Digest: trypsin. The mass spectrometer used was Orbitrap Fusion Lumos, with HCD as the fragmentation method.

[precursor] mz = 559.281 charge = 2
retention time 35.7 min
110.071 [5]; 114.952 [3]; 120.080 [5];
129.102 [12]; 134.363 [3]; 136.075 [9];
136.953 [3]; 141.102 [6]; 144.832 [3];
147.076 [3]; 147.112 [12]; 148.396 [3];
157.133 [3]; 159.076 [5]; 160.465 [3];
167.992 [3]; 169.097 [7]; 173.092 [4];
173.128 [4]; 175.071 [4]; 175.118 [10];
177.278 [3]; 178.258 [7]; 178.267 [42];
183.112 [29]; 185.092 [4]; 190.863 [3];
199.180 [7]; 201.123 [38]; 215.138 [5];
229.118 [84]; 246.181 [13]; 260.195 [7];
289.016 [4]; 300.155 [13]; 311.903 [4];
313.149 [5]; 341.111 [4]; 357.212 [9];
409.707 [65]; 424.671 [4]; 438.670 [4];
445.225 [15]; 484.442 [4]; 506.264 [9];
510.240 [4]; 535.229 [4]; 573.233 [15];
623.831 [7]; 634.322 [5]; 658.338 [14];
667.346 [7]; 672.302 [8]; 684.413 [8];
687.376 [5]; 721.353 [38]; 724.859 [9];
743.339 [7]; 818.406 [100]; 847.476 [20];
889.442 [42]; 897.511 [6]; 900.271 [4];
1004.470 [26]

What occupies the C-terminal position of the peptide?
Lysine [K].

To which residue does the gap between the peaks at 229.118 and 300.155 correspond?
Here the gap is 71.037, a match for alanine (A) with its residue mass of 71.037.

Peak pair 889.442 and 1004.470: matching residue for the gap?
Peak-to-peak difference 115.028; matches aspartate (D), residue mass 115.027.

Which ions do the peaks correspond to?
147.112 y1 +K, 246.181 y2 +V, 506.264 y4 +ME, 634.322 y5 +Q, 721.353 y6 +S, 818.406 y7 +P, 409.707 y7^2, 889.442 y8 +A, 445.225 y8^2, 1004.470 y9 +D, 229.118 b2 +LD, 300.155 b3 +A, 743.339 b7, 129.102 y1-18, 357.212 y3-18, 201.123 a2, 141.102 int. AP-28, 169.097 int. AP, 185.092 int. PS, 313.149 int. PSQ, 573.233 int. PSQME, 672.302 int. PSQMEV

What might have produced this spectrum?
LDAPSQMEVK
Chance of being right: 99%